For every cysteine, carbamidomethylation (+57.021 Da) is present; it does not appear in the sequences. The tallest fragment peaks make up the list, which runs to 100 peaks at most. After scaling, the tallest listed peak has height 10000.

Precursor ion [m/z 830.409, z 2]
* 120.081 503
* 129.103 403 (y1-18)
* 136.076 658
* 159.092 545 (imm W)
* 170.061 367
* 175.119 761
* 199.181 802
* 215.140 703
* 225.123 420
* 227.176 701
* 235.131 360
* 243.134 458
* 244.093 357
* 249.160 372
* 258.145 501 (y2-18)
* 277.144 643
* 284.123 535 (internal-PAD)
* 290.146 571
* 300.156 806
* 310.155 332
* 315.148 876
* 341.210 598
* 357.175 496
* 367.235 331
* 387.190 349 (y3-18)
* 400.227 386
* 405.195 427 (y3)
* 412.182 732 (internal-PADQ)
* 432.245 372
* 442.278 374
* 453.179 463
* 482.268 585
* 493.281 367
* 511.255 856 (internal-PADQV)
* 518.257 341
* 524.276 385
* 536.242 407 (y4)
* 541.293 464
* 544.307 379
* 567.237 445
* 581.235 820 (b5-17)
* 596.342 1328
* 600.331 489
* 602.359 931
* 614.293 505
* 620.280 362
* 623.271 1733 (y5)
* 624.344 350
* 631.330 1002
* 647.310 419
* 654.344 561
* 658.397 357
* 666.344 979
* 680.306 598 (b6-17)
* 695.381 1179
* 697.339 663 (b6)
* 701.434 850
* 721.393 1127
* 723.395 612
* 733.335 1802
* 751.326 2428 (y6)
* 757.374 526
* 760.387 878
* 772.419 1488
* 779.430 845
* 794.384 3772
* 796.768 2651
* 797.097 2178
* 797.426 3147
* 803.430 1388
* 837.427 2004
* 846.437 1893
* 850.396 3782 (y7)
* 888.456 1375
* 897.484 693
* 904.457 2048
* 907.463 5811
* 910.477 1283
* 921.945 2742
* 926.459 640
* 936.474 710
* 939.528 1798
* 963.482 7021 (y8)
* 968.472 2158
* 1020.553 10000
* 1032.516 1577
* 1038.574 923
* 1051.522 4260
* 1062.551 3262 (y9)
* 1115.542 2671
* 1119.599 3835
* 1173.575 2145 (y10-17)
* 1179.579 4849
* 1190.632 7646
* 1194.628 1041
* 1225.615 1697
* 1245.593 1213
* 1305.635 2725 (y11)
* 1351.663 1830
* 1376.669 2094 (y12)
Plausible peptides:
* WPADQVLVQSMEEK (99%)
Chemical formula: C73H114N18O24S; Calculated monoisotopic mass: 1658.7974 Da; Share of listed intensity explained: 23%; Protein match: 26S proteasome non-ATPase regulatory subunit,putative (BN1205_036040, A0A125YZK1); Protein positions: 93-106; Taxon: Toxoplasma gondii; Precursor neutral mass: 1658.803 Da; Order taken from the database: W1-P2, D4-Q5, E12-K14

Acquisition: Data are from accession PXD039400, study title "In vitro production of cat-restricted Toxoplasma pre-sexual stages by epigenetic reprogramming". Organisms in this study: Homo sapiens and Toxoplasma gondii RH. The study tests whether the transcription factors AP2XII-1 and AP2XI-2 repress merozoite genes in Toxoplasma tachyzoites. Human fibroblasts were infected with an RH strain in which both factors carry auxin-inducible degrons. The cells were treated with indole-3-acetic acid for 24, 32 or 48 h or mock-treated, and whole-proteome changes were measured in three biological replicates per condition. The sample: strain: RH AP2XII-1 mAID / AP2XI-2 mAID; material: infected human foreskin fibroblast cells; genotype: AP2XII-1 and AP2XI-2 conditional double knockdown (auxin-inducible degron); treatment: indole-3-acetic acid (AP2 depletion); time: 48 h; medium: DMEM with 10% fetal bovine serum. Proteins were subjected to digestion with trypsin. The mass spectrometer used for acquisition was Q Exactive HF.